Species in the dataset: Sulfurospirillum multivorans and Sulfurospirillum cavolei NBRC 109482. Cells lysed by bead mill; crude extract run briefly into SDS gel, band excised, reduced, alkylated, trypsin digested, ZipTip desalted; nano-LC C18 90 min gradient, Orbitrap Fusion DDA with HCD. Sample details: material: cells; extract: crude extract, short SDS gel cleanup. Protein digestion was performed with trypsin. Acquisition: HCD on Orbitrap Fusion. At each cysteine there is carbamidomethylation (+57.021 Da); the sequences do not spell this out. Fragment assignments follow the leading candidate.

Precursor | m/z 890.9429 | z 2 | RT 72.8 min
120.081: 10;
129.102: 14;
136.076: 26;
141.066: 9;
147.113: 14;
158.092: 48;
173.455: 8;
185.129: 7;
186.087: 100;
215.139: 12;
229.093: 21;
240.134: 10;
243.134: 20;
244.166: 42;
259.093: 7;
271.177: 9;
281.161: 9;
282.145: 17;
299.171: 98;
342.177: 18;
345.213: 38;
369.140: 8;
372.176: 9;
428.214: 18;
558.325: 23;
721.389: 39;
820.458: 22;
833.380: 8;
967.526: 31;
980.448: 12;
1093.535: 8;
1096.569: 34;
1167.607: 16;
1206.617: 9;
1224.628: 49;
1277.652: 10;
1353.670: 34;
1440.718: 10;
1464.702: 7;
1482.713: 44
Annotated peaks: 147.113: y1, 244.166: y2, 345.213: y3, 558.325: y5, 721.389: y6, 820.458: y7, 967.526: y8, 1096.569: y9, 1167.607: y10, 1224.628: y11, 1353.670: y12, 1482.713: y13, 186.087: b2, 299.171: b3, 428.214: b4, 129.102: y1-H2O, 1206.617: y11-H2O, 1464.702: y13-H2O, 281.161: b3-H2O, 282.145: b3-NH3, 158.092: a2, 271.177: a3, 185.129: int(AI), 215.139: int(IE-CO), 243.134: int(IE), 259.093: int(EE), 372.176: int(IEE), 120.081: imm F, 136.076: imm Y
Rank 1: NAIEEGAEFVYNVTPK
Chance of being right: 99%
Mods: none; Chemical formula: C80H121N19O27; Theoretical neutral mass: 1779.8679 Da; Intensity explained: 87%; Backbone bonds with an ion: 13 of 15; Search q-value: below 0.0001; Measured neutral mass: 1779.871 Da; Order not fixed by the main ion series: N1-A2, N12-V13